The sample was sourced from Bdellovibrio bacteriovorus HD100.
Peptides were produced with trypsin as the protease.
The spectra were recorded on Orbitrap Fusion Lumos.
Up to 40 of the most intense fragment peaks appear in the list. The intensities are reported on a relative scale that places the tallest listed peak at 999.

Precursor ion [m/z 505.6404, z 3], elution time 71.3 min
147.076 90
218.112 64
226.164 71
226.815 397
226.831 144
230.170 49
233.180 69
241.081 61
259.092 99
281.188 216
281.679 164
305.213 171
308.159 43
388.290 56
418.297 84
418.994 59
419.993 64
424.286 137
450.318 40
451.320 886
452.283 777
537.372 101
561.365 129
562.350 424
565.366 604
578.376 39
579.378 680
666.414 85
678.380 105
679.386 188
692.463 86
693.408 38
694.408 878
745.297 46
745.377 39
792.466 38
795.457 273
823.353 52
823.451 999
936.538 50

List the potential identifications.
(tmtpro)-FIEEIQK(tmtpro)
Posterior probability: 0.95

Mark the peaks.
m/z 226.164: y1^2
m/z 241.081: int EE-H2O
m/z 259.092: int EE
m/z 281.679: y2-NH3^2
m/z 305.213: cleaved tag
m/z 424.286: a1
m/z 451.320: y1
m/z 452.283: b1
m/z 537.372: a2
m/z 561.365: y2-H2O
m/z 562.350: y2-NH3
m/z 565.366: b2
m/z 579.378: y2
m/z 666.414: a3
m/z 692.463: y3
m/z 694.408: b3
m/z 795.457: a4
m/z 823.451: b4
m/z 936.538: b5